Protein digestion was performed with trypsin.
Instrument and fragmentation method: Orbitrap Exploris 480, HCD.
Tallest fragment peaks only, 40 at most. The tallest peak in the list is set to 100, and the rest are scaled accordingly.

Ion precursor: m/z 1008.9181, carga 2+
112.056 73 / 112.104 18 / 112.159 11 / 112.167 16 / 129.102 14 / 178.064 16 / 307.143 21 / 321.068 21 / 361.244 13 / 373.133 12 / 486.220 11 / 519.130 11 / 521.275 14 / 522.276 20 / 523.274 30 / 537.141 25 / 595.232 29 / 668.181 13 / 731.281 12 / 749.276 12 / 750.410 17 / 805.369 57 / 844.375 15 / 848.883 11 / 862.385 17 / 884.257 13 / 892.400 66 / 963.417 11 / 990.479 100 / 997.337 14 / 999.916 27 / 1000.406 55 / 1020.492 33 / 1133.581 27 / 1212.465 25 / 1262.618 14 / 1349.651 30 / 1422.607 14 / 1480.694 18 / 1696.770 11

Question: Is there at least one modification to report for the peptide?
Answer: Yes. To report: carbamidomethylation on C1, carbamidomethylation on C2, carbamidomethylation on C13 and carbamidomethylation on C15.

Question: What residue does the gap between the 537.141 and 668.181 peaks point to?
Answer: The spacing comes out at 131.040. That corresponds to methionine (M), residue mass 131.040.

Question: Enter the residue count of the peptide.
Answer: Its length is 16 residues.

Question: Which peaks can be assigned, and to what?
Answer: 307.143 is y(2) +C(+57.02)K | 595.232 is y(4) +C(+57.02)Q | 805.369 is y(6) +PI | 892.400 is y(7) +S | 1020.492 is y(8) +K | 1133.581 is y(9) +L | 1262.618 is y(10) +E | 1349.651 is y(11) +S | 1480.694 is y(12) +M | 1696.770 is y(14) +SE | 848.883 is y(14)++ | 321.068 is b(2) +C(+57.02)C(+57.02) | 537.141 is b(4) +SE | 668.181 is b(5) +M | 884.257 is b(7) +SE | 997.337 is b(8) +L | 1212.465 is b(10) +KS | 1422.607 is b(12) +PI | 129.102 is y(1)-H2O | 519.130 is b(4)-H2O | 999.916 is precursor-H2O++ | 1000.406 is precursor-NH3++

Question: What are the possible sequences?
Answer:
1) C(+57.02)C(+57.02)SEMSELKSPIC(+57.02)QC(+57.02)K 99%

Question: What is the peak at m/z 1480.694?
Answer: Identity of m/z 1480.694: y(12) - the last 12 residues (MSELKSPICQCK), charge 1+.